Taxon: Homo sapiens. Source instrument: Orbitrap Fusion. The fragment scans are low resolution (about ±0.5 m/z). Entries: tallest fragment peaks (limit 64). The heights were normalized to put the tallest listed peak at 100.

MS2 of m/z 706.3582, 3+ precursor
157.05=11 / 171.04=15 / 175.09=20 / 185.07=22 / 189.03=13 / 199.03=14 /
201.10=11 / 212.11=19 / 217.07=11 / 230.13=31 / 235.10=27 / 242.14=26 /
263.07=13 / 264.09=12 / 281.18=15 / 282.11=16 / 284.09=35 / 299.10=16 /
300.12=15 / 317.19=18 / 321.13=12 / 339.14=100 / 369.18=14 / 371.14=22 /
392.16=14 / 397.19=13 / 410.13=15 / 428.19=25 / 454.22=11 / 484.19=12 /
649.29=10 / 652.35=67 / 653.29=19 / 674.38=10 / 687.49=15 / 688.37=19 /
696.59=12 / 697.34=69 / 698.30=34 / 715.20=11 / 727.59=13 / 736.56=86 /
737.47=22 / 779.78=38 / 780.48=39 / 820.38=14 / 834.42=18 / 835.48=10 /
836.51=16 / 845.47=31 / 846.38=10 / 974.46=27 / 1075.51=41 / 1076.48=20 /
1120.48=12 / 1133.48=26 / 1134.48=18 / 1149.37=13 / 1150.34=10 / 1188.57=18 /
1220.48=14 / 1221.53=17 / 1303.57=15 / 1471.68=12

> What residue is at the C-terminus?
Lysine, K.

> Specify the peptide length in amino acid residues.
A total of 20 residues.

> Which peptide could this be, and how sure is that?
1. ESTQLSPADLTEGK(+8)PTDPSK(+8), confident, 99%

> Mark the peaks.
y2 at 242.14, y3 at 339.14, y4 at 454.22, y6 at 652.35, y8 at 845.47, y9 at 974.46, y10 at 1075.51, y11 at 1188.57, y11(3+) at 397.19, y12 at 1303.57, y14 at 1471.68, y14(2+) at 736.56, y15(2+) at 779.78, y16(2+) at 836.51, b2 at 217.07, y3-18 at 321.13, b2-18 at 199.03, b4-18 at 428.19, a2 at 189.03, y6 13C at 653.29, y8 13C at 846.38, y10 13C at 1076.48

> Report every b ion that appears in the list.
b2.

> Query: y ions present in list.
y2, y3, y4, y6, y8, y9, y10, y11, y12, y14, y15 and y16.

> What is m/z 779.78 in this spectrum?
m/z 779.78 is due to y15(2+), that is, the last 15 residues (SPADLTEGKPTDPSK), charge 2+.

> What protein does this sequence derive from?
RNA cytosine C(5)-methyltransferase NSUN2 (NSUN2, Q08J23), residues 451 to 470.